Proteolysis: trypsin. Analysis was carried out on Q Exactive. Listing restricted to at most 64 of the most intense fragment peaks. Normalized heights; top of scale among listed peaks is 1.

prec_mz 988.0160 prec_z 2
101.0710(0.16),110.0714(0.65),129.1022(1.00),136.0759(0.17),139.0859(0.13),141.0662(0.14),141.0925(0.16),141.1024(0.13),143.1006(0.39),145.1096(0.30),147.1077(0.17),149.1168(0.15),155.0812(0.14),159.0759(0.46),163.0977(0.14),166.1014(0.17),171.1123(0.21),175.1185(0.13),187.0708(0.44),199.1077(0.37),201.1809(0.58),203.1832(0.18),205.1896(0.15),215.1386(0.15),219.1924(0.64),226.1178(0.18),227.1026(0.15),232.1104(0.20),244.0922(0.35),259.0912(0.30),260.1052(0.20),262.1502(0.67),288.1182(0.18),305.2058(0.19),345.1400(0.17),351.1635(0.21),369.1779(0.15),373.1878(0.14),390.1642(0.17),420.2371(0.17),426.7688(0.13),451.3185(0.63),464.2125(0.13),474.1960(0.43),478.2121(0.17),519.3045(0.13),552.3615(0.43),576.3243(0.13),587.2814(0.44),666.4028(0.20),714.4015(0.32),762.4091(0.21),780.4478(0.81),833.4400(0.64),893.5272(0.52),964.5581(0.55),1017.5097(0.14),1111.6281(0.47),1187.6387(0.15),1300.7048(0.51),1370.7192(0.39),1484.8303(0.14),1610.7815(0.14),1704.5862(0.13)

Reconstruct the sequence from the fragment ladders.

The uncharged mass of the precursor at m/z 988.0160 (2+) is 1974.017 Da.

The y-ion series, read from the C-terminus, with a start of 19.018 (water plus a proton):
y1 451.3185: +432.3007 = K(+304.21)
y2 552.3615: +101.0430 = T
y3 666.4028: +114.0413 = N
y4 780.4478: +114.0450 = N
y5 893.5272: +113.0794 = L/I
y6 964.5581: +71.0309 = A
y7 1111.6281: +147.0700 = F
y9 1370.7192: +259.0911 = possibly C(+57.02) + V, or M + Q (order not shown)
Last y ion to whole peptide (MH+): 604.31 = an unassigned stretch

b ions: N-terminus first, starting mass one proton (1.007):
b2 159.0759: +158.0686 = possibly A + S, or G + T (order not shown)
b3 288.1182: +129.0423 = E
b4 345.1400: +57.0218 = G

From b 345.1400, y 1370.7192 and the neutral mass: 260.17 = an unassigned stretch

Partial sequence: (158.0686 Da)EG(260.17 Da)(259.0911 Da)FALNNTK(itraq8). Any L could be I.

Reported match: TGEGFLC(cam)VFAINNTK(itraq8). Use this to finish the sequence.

158.0686 = TG (calculated 158.069)
260.17 = FL (calculated 260.152)
259.0911 = C(cam)V (calculated 259.099)
Whole peptide: calculated 1974.019 Da, measured 1974.017.

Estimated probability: 99%
Marked peaks:
mz,ion
780.4478,y4
451.3185,y1
964.5581,y6
893.5272,y5
1111.6281,y7
159.0759,b2
587.2814,b6-H2O
474.1960,b5-H2O
552.3615,y2
1370.7192,y9
244.0922,internal-GEG
666.4028,y3
288.1182,b3
345.1400,b4
373.1878,internal-LC(cam)V
141.0662,b2-H2O